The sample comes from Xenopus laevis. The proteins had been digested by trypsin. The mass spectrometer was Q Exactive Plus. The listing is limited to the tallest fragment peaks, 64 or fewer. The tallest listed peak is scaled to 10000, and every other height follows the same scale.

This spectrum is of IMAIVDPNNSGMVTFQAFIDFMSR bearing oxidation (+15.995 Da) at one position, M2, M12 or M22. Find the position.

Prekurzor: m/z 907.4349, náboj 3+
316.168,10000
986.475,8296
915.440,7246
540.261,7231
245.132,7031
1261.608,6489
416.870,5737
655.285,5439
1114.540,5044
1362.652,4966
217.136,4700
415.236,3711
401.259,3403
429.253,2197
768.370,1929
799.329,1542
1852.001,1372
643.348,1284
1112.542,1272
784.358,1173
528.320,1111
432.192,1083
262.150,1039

Ion evidence (b_2 at 245.132, b_3 at 316.168 and b_4 at 429.253) fits M12, not M2. The ion evidence from y_4 at 540.261, y_7 at 915.440 and y_8 at 986.475 matches a modified M12 and not a modification on M22. Site: M12. Peptide: IMAIVDPNNSGM(ox)VTFQAFIDFMSR.

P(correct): 0.99
Peaks accounted for: 316.168 [b_3], 986.475 [y_8], 915.440 [y_7], 540.261 [y_4], 245.132 [b_2], 1261.608 [y_10], 655.285 [y_5], 1114.540 [y_9], 1362.652 [y_11], 217.136 [a_2], 415.236 [internal-MAIV], 401.259 [a_4], 429.253 [b_4], 768.370 [y_6], 643.348 [b_6], 1112.542 [b_11], 528.320 [b_5], 262.150 [y_2]